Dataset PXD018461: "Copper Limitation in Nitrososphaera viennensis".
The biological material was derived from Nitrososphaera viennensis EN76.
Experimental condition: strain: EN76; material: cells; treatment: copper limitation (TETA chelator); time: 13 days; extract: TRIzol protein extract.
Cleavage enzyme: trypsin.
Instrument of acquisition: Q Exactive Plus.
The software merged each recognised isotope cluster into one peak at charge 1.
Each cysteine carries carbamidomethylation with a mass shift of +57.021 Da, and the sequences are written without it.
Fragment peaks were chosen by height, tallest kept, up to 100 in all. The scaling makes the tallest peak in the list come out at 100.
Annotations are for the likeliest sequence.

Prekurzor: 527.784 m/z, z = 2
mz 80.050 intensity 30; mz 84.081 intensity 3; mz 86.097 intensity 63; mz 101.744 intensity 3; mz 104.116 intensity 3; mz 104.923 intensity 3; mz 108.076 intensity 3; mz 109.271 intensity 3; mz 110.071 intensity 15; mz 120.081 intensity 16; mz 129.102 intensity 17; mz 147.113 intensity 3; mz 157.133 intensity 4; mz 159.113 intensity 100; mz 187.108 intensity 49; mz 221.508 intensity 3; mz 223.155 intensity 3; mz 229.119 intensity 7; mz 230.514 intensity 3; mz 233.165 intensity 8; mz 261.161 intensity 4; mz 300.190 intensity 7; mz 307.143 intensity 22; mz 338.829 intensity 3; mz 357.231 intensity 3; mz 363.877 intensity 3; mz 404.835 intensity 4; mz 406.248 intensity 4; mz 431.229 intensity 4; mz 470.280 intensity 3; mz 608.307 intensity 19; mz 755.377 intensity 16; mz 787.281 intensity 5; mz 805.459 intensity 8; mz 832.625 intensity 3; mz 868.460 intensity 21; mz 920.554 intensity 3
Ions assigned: 84.081: K-NH3 immonium, 86.097: L/I immonium, 120.081: F immonium, 129.102: y(1)-H2O, 147.113: y(1), 159.113: a(2), 187.108: b(2), 233.165: int(LF-CO), 261.161: int(LF), 300.190: b(3), 307.143: y(2), 608.307: y(5), 755.377: y(6), 868.460: y(7)
Best match: SVLFTSICK 99%
Elemental formula: C47H79N11O14S
Monoisotopic mass: 1053.5529 Da
Share of listed intensity explained: 73%
Backbone bonds with an ion: 5 of 8
Protein's organism: Nitrososphaera viennensis
Measured neutral mass: 1053.553 Da
Order taken from the database: S1-V2, T5-I7